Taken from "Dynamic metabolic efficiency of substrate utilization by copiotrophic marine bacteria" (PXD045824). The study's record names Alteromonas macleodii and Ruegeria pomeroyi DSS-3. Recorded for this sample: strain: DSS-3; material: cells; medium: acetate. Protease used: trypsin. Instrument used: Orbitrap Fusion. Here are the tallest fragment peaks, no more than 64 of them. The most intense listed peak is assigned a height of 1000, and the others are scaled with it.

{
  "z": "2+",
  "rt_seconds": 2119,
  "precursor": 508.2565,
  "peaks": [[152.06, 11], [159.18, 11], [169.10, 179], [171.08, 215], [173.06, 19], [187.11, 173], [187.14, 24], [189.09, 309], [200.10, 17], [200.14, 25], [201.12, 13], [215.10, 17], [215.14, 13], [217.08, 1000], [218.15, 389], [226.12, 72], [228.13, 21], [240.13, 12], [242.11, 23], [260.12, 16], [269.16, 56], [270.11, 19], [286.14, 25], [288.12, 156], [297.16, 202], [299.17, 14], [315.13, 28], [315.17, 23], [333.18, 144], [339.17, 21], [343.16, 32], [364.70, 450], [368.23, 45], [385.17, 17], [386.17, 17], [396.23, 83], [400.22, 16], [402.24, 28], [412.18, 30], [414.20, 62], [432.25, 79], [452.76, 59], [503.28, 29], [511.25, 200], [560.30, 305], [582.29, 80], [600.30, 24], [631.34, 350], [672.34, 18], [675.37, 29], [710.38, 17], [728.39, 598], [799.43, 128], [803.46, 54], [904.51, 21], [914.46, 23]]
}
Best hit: TDAPAGAVDAK [99%]
Chemical formula: C42H70N12O17
Monoisotopic mass: 1014.4982 Da
Neutral mass: 1014.498 Da
Labelled peaks:
  217.08 b2
  728.39 y8
  364.70 y8(2+)
  218.15 y2
  631.34 y7
  189.09 a2
  560.30 y6
  297.16 int. APAG
  511.25 int. PAGAVD
  169.10 int. AP
  187.11 int. VD-CO
  288.12 b3
  333.18 y3
  799.43 y9
  396.23 int. PAGAV
  432.25 y4
  226.12 int. PAG
  343.16 int. GAVD
  503.28 y5
  200.14 y2-H2O
  286.14 int. AVD
  914.46 y10
  315.17 y3-H2O
  228.13 int. GAV
  270.11 b3-H2O
  200.10 int. AGA
  710.38 y8-H2O
  215.10 int. VD
  385.17 b4
  260.12 a3
  400.22 y9(2+)
  299.17 int. AGAV
  201.12 y2-NH3
  240.13 int. APA